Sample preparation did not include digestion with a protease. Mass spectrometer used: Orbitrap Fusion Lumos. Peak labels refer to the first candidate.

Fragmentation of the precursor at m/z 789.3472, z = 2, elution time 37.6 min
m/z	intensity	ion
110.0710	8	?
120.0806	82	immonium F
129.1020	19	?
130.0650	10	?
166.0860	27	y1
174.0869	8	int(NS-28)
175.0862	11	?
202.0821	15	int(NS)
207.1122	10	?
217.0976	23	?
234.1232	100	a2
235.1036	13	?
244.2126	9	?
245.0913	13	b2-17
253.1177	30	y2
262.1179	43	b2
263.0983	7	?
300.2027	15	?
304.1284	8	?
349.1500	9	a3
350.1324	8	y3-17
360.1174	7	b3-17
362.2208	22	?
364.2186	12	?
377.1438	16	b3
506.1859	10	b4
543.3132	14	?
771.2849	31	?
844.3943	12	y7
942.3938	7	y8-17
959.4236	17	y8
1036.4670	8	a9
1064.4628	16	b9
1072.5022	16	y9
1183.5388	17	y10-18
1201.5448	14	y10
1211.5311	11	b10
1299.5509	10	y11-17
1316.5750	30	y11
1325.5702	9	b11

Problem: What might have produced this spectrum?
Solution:
1. NFDEIDRSSFNSF, probability 0.99

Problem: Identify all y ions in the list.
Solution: y1, y2, y7, y8, y9, y10 and y11.

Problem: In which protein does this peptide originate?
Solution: Neuropeptide PDF (A0A2U9PFS5), residues 138 to 150 (not unique: other genes encoding it, 1).

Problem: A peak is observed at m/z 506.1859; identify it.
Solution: Ion: b4. m/z: 506.1859. Corresponds to the first 4 residues (NFDE), charge 1+.

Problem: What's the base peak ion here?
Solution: That peak, m/z 234.1232, is a2: the first 2 residues (NF), charge 1+, minus CO.